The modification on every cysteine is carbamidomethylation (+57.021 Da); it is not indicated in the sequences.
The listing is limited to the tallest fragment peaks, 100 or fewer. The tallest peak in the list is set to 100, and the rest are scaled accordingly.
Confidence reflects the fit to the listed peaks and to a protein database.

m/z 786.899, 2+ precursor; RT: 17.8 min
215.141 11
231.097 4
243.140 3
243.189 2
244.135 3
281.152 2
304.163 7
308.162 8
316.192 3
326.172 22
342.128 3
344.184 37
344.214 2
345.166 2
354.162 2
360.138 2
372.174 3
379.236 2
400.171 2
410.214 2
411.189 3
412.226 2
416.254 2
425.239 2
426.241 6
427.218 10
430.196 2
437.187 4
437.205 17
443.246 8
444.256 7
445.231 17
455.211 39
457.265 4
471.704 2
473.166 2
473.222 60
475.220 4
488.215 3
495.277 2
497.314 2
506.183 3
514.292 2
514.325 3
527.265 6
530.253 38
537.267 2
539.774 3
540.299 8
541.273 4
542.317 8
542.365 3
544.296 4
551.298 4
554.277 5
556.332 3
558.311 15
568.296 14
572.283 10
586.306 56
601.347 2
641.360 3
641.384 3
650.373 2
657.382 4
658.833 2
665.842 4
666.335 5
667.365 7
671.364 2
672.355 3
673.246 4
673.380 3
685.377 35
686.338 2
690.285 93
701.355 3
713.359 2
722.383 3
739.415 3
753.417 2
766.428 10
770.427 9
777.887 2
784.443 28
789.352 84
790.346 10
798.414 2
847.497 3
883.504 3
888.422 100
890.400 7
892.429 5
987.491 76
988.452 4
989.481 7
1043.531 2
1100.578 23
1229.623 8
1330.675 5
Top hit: EITEIVVVCPEER, 99%
Formula: C67H113N17O24S
Matched intensity: 76%
Precursor neutral mass: 1571.783 Da
Order not shown by the fragments: P10-E11, E12-R13
Fragment matches: 215.141 is a2, 231.097 is internal TE, 304.163 is y2, 316.192 is a3, 326.172 is b3-H2O, 344.184 is b3, 443.246 is internal TEIV, 445.231 is a4, 455.211 is b4-H2O, 457.265 is internal ITEI, 473.222 is b4, 530.253 is y4, 558.311 is a5, 568.296 is b5-H2O, 586.306 is b5, 657.382 is a6, 665.842 is y11++, 667.365 is b6-H2O, 685.377 is b6, 690.285 is y5, 722.383 is y12++, 766.428 is b7-H2O, 777.887 is prec-H2O++, 784.443 is b7, 789.352 is y6, 883.504 is b8, 888.422 is y7, 987.491 is y8, 1043.531 is b9, 1100.578 is y9, 1229.623 is y10, 1330.675 is y11

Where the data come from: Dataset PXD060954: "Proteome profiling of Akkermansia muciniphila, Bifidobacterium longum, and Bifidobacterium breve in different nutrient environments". The sample was sourced from Akkermansia muciniphila ATCC BAA-835. Recorded for this sample: strain: ATCC BAA-835; treatment: monoculture; medium: BHI base medium; material: cell pellet; time: 24 h. Enzymatic digestion was performed using trypsin. MS used: timsTOF Pro.